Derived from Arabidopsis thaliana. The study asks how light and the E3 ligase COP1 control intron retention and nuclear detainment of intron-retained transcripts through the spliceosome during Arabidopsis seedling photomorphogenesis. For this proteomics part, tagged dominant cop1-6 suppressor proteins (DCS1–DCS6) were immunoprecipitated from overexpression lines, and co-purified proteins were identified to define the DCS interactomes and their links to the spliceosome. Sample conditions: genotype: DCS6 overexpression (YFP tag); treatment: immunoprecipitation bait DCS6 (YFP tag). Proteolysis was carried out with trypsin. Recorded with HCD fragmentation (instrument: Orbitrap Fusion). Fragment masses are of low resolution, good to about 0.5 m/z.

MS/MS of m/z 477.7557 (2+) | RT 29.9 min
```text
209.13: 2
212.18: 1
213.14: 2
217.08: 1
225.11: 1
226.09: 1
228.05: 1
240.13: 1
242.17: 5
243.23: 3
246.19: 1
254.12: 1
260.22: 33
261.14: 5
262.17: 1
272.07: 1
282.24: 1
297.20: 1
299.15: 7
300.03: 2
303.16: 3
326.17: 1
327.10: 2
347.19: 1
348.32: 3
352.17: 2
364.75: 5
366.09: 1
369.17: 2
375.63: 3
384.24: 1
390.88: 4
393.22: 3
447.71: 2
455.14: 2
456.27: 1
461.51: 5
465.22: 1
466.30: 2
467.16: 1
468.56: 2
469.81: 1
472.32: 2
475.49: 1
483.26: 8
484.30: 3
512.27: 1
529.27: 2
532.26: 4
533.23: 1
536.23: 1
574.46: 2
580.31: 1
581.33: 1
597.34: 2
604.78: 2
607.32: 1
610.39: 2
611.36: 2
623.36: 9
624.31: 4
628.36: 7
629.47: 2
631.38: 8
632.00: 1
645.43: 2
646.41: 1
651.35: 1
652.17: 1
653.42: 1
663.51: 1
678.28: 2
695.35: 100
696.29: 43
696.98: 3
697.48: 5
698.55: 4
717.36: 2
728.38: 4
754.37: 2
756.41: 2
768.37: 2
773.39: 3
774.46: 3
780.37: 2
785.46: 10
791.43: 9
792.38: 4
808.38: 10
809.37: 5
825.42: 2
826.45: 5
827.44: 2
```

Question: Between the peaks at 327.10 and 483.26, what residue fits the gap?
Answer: The match is arginine (R): gap 156.16, residue mass 156.10.

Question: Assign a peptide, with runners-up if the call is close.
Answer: YYRPDLK
Estimated confidence: 99%

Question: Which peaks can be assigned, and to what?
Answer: 242.17 is y2-H2O | 260.22 is y2 | 299.15 is a2 | 327.10 is b2 | 466.30 is b3-NH3 | 472.32 is y4 | 483.26 is b3 | 484.30 is b3 iso1 | 611.36 is y5-NH3 | 628.36 is y5 | 629.47 is y5 iso1 | 695.35 is b5 | 696.29 is b5 iso1 | 773.39 is y6-H2O | 774.46 is y6-NH3 | 780.37 is a6 | 791.43 is y6 | 792.38 is y6 iso1 | 808.38 is b6 | 809.37 is b6 iso1

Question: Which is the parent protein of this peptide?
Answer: Large ribosomal subunit protein eL28z (RPL28A, O82204), residues 109 to 115; it is shared, with other genes numbering 2.

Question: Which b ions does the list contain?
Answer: b2, b3, b5 and b6.

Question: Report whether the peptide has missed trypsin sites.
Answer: No, none.